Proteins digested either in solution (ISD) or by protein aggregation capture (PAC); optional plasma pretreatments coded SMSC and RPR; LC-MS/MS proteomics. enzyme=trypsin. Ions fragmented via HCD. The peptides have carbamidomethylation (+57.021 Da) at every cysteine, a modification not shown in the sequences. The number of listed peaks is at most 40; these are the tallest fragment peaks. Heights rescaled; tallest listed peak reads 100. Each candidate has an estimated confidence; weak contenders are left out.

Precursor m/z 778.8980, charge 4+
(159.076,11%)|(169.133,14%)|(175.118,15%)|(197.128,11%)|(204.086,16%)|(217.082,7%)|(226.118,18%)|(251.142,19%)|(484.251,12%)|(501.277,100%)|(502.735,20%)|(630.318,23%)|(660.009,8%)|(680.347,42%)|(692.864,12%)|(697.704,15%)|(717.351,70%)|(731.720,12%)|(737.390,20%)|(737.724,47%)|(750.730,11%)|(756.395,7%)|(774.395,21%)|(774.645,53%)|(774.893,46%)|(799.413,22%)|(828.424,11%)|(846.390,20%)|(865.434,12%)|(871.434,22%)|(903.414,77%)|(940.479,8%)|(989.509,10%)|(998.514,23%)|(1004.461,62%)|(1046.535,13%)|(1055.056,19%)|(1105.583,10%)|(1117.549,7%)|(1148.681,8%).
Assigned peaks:
159.076 → int TG
169.133 → a2
175.118 → y1
197.128 → b2
217.082 → int ES
226.118 → int PQ
251.142 → y4 2+
484.251 → y4-NH3
501.277 → y4
502.735 → y9 2+
630.318 → y5
717.351 → y6
737.390 → b21 3+
737.724 → b21 3+ iso1
756.395 → b22 3+
774.395 → precursor-H2O 4+
774.645 → precursor-NH3 4+
774.893 → precursor-NH3 4+ iso1
799.413 → b23 3+
828.424 → b24 3+
846.390 → y7
871.434 → b25 3+
903.414 → y8
989.509 → b19-H2O 2+
998.514 → b19 2+
1004.461 → y9
1046.535 → b20-NH3 2+
1055.056 → b20 2+
1105.583 → b21 2+
1117.549 → y10
1148.681 → b11
Rank 1: VPADIRILAAQGCKVDNSSLTGESEPQTR - very likely
Modified residues: only the fixed ones | Formula: C129H218N40O47S | Monoisotopic mass: 3111.5619 Da | Mass error: +0.3 ppm | Explained intensity: 86% | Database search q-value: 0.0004 | Precursor neutral mass: 3111.563 Da | Order not fixed by the main ion series: V1-P2, A3-Q11, G12-S19, P26-T28